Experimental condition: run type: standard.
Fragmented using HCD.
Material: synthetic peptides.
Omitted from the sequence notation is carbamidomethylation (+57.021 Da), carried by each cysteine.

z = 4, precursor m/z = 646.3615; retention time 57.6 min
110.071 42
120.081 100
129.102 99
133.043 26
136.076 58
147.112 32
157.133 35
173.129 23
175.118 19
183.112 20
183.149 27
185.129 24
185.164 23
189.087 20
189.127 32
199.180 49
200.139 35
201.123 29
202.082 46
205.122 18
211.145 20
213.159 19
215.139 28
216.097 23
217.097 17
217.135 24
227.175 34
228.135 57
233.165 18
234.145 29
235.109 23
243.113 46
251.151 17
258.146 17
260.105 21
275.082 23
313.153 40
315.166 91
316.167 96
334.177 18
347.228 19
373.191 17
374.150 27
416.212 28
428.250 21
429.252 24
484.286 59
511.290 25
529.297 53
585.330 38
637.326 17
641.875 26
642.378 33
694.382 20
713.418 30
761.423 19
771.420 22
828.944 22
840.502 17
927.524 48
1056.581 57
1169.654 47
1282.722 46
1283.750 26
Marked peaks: 147.11 = y1 +K; 234.15 = y2 +S; 347.23 = y3 +L; 484.29 = y4 +H; 927.52 = y8; 1169.65 = y10 +LE; 585.33 = y10^2+; 641.88 = y11^2+ +L; 428.25 = y11^3+; 771.42 = y13^2+ +CV; 189.09 = b2 +TS; 416.21 = b4 +LN; 529.30 = b5 +I; 642.38 = b6 +L; 713.42 = b7 +A; 129.10 = y1-H2O; 511.29 = b5-H2O; 315.17 = SLN internal; 373.19 = CVL internal; 374.15 = NCV internal; 110.07 = Imm-H; 133.04 = Imm-C(cam)
Candidates, best first:
#1 TSLNILAITNCVLLESDLKHLSK (confidence 0.99)
Neutral mass: 2581.417 Da
Order not shown by the fragments: T1-S2, L3-N4, I8-N10, C11-V12, L14-E15, S16-K19